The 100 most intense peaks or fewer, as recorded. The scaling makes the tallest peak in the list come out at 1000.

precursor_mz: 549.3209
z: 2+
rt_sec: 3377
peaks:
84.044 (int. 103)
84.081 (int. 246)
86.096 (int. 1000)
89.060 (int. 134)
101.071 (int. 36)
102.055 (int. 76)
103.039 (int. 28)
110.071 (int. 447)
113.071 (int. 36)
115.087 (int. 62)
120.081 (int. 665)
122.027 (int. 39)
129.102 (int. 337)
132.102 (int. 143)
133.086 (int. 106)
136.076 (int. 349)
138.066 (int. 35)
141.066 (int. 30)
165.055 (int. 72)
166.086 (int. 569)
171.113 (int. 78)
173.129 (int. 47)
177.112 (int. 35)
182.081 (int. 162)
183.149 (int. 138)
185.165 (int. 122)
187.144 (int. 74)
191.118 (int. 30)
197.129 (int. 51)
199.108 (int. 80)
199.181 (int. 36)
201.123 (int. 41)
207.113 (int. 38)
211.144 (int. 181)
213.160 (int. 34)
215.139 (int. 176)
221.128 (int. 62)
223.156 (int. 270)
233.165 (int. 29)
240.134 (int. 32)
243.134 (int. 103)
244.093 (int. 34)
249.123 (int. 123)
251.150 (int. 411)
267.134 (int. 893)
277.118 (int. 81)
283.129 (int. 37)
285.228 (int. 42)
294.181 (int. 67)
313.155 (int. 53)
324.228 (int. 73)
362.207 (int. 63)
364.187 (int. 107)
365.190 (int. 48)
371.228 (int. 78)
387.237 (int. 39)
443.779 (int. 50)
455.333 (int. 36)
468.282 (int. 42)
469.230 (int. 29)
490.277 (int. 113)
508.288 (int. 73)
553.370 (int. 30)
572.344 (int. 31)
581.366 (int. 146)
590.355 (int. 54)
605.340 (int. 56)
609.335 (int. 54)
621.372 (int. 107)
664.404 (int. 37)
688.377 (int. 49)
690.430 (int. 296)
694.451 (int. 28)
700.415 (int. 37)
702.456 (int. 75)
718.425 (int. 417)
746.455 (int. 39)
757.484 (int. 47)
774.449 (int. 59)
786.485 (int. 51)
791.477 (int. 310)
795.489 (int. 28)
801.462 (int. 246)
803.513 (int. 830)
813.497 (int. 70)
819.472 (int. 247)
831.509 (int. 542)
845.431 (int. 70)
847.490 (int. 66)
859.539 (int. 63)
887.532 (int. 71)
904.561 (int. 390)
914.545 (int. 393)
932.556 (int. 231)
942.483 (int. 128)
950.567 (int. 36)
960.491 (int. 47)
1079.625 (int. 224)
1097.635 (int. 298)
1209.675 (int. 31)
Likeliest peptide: HLKEPLLTF
Confidence: almost certain
Modified residues: none
Molecular formula: C53H84N12O13
Precursor error: -0.8 ppm
Backbone bonds with an ion: 6 of 8
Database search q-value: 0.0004
Source protein: DEP domain-containing protein 1B (DEPDC1B, Q8WUY9)
Organism: Homo sapiens
Measured neutral mass: 1096.627 Da
Fragment annotation: 84.044 imm. E-H2O, 84.081 imm. K-NH3, 86.096 imm. L/I, 102.055 imm. E, 110.071 imm. H, 120.081 imm. F, 166.086 y1, 183.149 internal PL-CO, 187.144 internal LT-CO, 197.129 internal LT-H2O, 211.144 internal PL, 215.139 internal LT, 223.156 a2, 249.123 y2-H2O, 251.150 b2, 267.134 y2, 324.228 internal PLL, 362.207 y3-H2O, 371.228 internal LKE, 468.282 internal LKEP, 490.277 b4-H2O, 508.288 b4, 572.344 y5-H2O, 590.355 y5, 605.340 b5, 690.430 a6, 700.415 b6-H2O, 718.425 b6, 803.513 a7, 813.497 b7-H2O, 831.509 b7, 847.490 y7, 904.561 a8, 914.545 b8-H2O, 932.556 b8, 1097.635 prec

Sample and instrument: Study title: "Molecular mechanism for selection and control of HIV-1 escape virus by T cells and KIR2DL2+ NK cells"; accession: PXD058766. The study's record names Homo sapiens and Human immunodeficiency virus 1. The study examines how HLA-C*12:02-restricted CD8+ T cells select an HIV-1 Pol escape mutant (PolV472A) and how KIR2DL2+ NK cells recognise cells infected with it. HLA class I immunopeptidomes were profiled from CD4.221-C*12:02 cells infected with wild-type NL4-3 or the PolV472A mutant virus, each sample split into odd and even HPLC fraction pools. Experimental condition: strain: CD4.221-C*12:02; material: B lymphoblastoid cells; treatment: HIV-1 NL4-3 PolV472A infection; genotype: virus Pol V472A mutant; time: 3 days post infection; extract: HLA class I peptides (W6/32 immunoprecipitation); fraction: even fraction pool. Measurement was carried out with no protease digestion. Mass spectrometer: Q Exactive HF.